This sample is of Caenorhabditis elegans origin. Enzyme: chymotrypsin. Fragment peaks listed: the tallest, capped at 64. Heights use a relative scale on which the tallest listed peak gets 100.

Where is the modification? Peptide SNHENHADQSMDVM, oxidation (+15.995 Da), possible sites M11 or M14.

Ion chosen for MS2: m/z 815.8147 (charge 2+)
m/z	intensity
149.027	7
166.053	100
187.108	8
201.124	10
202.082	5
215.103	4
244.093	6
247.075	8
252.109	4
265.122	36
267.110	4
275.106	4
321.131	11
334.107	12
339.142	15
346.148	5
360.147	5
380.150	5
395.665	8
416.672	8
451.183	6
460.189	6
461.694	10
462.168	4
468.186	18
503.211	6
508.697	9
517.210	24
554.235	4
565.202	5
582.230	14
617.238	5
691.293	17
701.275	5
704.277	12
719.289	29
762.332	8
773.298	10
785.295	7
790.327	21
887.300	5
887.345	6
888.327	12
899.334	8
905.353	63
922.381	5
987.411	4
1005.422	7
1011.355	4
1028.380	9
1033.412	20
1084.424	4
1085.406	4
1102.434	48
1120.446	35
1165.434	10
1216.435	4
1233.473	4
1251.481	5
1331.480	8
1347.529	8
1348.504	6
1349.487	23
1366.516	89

Ion evidence (y1 at 166.053, y2 at 265.122 and b12 at 1366.516) fits M14, not M11. The modification lies on M14, hence SNHENHADQSMDVM[Oxidation].

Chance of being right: 99%
Ion assignments:
166.05 → y1
187.11 → int DV-CO
201.12 → y2-CH4SO
202.08 → b2
215.10 → int DV
244.09 → int EN
247.08 → int MD
252.11 → int NH
265.12 → y2
267.11 → int HE
321.13 → b3-H2O
334.11 → int SMD
339.14 → b3
380.15 → y3
395.67 → b7²⁺
462.17 → int DQSM
468.19 → b4
508.70 → b9-NH3²⁺
517.21 → b9²⁺
554.24 → a5
565.20 → b5-NH3
582.23 → b5
617.24 → b11-H2O²⁺
691.29 → a6
701.28 → b6-H2O
719.29 → b6
762.33 → a7
773.30 → b7-NH3
790.33 → b7
887.35 → b8-H2O
888.33 → b8-NH3
905.35 → b8
1005.42 → a9
1033.41 → b9
1102.43 → b10-H2O
1120.45 → b10
1233.47 → b11-H2O
1251.48 → b11
1348.50 → b12-H2O
1349.49 → b12-NH3
1366.52 → b12